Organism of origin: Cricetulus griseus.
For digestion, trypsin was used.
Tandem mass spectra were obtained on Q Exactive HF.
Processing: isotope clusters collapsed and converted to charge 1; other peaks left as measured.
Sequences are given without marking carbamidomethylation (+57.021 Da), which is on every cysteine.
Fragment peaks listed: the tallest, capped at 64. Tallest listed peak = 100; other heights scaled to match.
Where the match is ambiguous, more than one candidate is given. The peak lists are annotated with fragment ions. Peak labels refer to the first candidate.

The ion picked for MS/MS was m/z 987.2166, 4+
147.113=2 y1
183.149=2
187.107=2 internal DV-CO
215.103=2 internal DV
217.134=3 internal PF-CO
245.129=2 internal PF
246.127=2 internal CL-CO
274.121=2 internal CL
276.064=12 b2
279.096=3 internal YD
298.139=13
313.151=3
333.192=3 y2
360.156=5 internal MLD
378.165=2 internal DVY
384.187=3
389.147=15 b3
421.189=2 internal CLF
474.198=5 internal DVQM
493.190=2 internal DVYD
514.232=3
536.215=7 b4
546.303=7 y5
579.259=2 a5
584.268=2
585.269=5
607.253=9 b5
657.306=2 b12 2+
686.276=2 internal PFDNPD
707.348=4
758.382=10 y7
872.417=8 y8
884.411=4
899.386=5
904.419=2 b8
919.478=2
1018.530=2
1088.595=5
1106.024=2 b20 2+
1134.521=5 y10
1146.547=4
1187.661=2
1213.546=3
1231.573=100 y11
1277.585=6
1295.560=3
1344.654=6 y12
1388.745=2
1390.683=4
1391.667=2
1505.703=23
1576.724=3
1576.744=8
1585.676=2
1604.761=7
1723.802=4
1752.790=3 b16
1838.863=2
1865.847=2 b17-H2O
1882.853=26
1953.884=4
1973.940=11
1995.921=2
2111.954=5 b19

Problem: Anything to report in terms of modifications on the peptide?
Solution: Negative.

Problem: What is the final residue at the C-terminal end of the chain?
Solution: Lysine, i.e. K.

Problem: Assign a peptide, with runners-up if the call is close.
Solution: {"DCLFAPLSGSQHPDVQMLDVYDLIPFDNPDGGVWK": "confident, 99%"}

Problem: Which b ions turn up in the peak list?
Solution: b2, b3, b4, b5, b8, b12, b16, b19 and b20.

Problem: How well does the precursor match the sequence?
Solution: The theoretical value, m/z 987.2170, yields a relative error of -0.4 ppm.

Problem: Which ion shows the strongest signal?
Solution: Peak at m/z 1231.573, assigned y11: the last 11 residues (PFDNPDGGVWK), charge 1+.

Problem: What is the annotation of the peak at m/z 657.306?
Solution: For m/z 657.306, the assignment is b12 2+: the first 12 residues (DCLFAPLSGSQH), charge 2+.